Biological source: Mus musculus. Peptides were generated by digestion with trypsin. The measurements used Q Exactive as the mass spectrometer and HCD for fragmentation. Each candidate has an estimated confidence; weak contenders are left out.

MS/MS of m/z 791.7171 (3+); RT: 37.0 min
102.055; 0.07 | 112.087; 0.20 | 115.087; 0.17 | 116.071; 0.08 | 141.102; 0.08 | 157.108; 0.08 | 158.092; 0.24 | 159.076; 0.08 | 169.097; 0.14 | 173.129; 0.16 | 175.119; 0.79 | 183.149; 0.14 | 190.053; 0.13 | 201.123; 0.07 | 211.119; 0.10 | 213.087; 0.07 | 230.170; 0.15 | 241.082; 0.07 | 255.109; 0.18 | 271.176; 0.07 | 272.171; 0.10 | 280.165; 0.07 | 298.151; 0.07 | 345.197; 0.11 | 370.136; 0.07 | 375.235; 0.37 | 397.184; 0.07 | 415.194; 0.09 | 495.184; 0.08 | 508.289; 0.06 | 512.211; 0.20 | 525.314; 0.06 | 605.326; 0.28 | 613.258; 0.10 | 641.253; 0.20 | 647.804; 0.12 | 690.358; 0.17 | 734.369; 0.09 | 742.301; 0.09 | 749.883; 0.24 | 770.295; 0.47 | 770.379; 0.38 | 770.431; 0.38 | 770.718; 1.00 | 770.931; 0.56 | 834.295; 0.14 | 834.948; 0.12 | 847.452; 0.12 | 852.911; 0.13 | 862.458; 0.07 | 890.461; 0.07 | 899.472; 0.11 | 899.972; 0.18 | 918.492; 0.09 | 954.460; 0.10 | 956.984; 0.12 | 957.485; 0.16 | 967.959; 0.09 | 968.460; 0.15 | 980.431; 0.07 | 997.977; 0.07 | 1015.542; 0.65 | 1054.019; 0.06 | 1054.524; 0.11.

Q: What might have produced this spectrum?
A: (ac)-M(ox)DRDEEPLSARPALETESLR
Posterior probability: 99%

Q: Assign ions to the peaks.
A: E immonium (102.055); R-NH3 immonium (112.087); y1-H2O (157.108); y1-NH3 (158.092); y1 (175.119); b1 (190.053); b2-CH4SO (241.082); y2-NH3 (271.176); y3 (375.235); b3-CH4SO (397.184); b4-CH4SO (512.211); internal PLSAR (525.314); y5 (605.326); b5-CH4SO (641.253); y18 3+ (690.358); y6 (734.369); b6-CH4SO (770.295); precursor-CH4SO 3+ (770.379); y14 2+ (770.431); precursor-CH4SO 3+ isotope (770.718); y14 2+ isotope (770.931); b6 (834.295); y15 2+ (834.948); y7 (847.452); y16-H2O 2+ (890.461); y16 2+ (899.472); y16 2+ isotope (899.972); y8 (918.492); y17 2+ (956.984); y17 2+ isotope (957.485); b8-CH4SO (980.431); y9 (1015.542)